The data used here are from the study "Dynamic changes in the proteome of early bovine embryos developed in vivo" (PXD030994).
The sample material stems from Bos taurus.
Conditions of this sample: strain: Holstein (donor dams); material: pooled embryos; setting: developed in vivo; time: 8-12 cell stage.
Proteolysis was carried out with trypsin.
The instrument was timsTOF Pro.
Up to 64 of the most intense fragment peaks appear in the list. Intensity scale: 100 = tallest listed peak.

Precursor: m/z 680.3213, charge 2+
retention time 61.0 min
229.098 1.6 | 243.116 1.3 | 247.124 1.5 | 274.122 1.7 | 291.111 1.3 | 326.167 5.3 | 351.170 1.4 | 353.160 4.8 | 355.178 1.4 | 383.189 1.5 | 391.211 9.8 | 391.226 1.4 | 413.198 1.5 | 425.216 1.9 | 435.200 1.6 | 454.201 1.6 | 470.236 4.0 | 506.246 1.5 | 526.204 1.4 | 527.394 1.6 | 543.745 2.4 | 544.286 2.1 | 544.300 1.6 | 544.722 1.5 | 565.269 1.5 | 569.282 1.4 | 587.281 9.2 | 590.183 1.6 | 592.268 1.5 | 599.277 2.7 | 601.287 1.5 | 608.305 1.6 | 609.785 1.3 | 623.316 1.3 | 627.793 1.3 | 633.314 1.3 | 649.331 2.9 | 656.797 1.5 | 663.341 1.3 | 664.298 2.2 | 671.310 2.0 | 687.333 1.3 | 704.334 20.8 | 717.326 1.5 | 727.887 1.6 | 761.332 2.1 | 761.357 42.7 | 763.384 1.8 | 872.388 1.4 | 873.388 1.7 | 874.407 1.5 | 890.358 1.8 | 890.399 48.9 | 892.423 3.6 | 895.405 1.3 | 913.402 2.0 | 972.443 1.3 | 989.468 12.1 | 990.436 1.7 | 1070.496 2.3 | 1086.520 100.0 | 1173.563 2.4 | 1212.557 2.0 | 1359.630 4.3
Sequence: WSPVEGPTDICR
Certainty: 99%
PTMs: none | Chemical formula: C59H90N16O19S | Intensity explained: 80% | Protein match: Zona pellucida sperm-binding protein 3 (ZP3, P48830) | Species: Bos taurus
Ions assigned:
274.122,b2
326.167,int. PVE
353.160,b3-H2O
383.189,int. PVEG
391.211,y3
413.198,int. SPVE
470.236,b4
506.246,y4
587.281,y11++
599.277,b5
671.310,prec-H2O++
704.334,y6
761.357,y7
872.388,y8-H2O
873.388,y8-NH3
890.399,y8
972.443,y9-NH3
989.468,y9
1086.520,y10
1173.563,y11
1359.630,prec